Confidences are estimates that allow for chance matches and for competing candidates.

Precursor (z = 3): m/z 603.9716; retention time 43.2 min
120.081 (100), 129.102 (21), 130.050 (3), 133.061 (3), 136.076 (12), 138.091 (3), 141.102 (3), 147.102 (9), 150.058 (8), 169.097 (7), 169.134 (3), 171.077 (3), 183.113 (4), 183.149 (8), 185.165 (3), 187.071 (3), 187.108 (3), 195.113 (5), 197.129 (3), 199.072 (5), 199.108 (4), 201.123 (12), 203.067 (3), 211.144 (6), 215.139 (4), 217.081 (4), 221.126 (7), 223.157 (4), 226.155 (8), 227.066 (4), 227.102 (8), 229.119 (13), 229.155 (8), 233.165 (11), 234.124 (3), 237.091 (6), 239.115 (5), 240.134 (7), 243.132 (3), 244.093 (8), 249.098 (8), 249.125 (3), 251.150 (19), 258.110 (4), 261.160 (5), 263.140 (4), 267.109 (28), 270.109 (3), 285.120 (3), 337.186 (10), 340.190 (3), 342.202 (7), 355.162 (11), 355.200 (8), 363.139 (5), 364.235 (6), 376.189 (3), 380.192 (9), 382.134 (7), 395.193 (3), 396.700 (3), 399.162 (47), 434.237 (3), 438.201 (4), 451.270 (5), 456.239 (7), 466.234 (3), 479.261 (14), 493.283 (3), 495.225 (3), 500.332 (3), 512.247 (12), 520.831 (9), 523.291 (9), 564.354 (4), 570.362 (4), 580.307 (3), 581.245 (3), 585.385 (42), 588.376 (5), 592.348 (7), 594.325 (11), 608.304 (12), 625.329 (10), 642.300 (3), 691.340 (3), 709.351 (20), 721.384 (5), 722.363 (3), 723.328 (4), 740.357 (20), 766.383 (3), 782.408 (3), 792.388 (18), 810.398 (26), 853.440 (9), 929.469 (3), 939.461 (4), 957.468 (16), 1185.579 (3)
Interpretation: KPEPAADTFLDLLHEN, 99%
Modifications: none
Molecular formula: C81H124N20O27
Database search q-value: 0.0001
Source protein: 60S ribosomal protein (AA0117_g3753, A0A177DWF9)
Residues: 356-371
Cleavage: one end was not made by the enzyme
Residues whose order the peaks leave open: K1-P2, P4-A5, H14-E15
Peak identities: 120.08 (imm(F)), 399.16 (y3), 267.11 (int. HE), 810.40 (b8), 709.35 (b7), 740.36 (y6), 251.15 (int. LH), 792.39 (b8-H2O), 957.47 (b9), 479.26 (int. DLLH), 229.12 (int. LD), 608.30 (y5-NH3), 512.25 (y4), 201.12 (int. LD-CO), 355.16 (int. PAAD), 594.33 (b6), 233.17 (int. FL-CO), 625.33 (y5), 337.19 (b3-H2O), 853.44 (y7), 523.29 (b5), 380.19 (int. LHE), 244.09 (y2-H2O), 226.16 (b2), 227.10 (int. PE), 355.20 (b3), 249.10 (int. HE-H2O), 169.10 (b3-H2O++), 342.20 (int. LDL), 382.13 (y3-NH3), 240.13 (int. PAA), 364.24 (int. LLH), 261.16 (int. FL), 199.07 (int. DT-H2O), 239.12 (int. HE-CO), 723.33 (y6-NH3), 939.46 (b9-H2O), 217.08 (int. DT), 199.11 (int. PE-CO), 258.11 (int. AAD), 223.16 (int. LH-CO), 434.24 (b4-H2O), 133.06 (y1), 395.19 (int. PEPA), 929.47 (a9), 1185.58 (b11), 691.34 (b7-H2O), 782.41 (a8), 249.13 (int. TF), 187.07 (int. AD), 495.23 (y4-NH3), 396.70 (b8-H2O++), 376.19 (int. FLD)

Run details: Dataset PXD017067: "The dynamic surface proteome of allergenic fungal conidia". The sample: organism: Alternaria alternata; material: resting conidia. Digestion of the proteins employed trypsin. Data were collected on Q Exactive.